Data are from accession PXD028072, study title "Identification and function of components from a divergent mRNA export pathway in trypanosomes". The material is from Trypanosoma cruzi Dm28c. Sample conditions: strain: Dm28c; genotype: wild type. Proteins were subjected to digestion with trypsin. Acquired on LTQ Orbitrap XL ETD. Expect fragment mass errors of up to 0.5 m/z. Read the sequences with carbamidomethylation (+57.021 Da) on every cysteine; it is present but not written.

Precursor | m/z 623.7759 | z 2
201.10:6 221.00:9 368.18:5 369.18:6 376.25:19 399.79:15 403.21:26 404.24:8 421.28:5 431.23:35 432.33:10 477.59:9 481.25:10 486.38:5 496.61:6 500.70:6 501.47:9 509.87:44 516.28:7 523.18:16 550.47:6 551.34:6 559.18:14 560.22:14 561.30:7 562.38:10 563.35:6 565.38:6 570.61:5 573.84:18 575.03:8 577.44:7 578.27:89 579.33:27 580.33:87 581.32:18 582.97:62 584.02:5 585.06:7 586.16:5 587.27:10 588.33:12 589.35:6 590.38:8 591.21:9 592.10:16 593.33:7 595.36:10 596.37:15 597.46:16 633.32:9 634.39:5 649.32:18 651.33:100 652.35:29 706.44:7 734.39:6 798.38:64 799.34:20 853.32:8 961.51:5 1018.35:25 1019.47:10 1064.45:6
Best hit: EVGYM[+15.9949]AGM[+15.9949]TQK
Posterior probability: 99%
Mods: oxidation on M5 and oxidation on M8
Elemental formula: C51H83N13O19S2
Monoisotopic mass: 1245.5370 Da
Precursor mass error: +0.2 ppm
Bond coverage: 7 of 10
Precursor neutral mass: 1245.537 Da
Residues the ladder does not order: E1-V2, T9-K11
Fragment annotation: 376.25: y3 | 523.18: y4 | 580.33: y5 | 651.33: y6 | 798.38: y7 | 399.79: y7^2+ | 961.51: y8 | 481.25: y8^2+ | 1018.35: y9 | 509.87: y9^2+ | 596.37: b5 | 562.38: y5-H2O | 633.32: y6-H2O | 431.23: b4-H2O | 578.27: b5-H2O | 649.32: b6-H2O | 706.44: b7-H2O | 853.32: b8-H2O | 201.10: a2 | 421.28: a4 | 432.33: b4-H2O isotope | 579.33: b5-H2O isotope | 581.32: y5 isotope | 652.35: y6 isotope | 799.34: y7 isotope | 1019.47: y9 isotope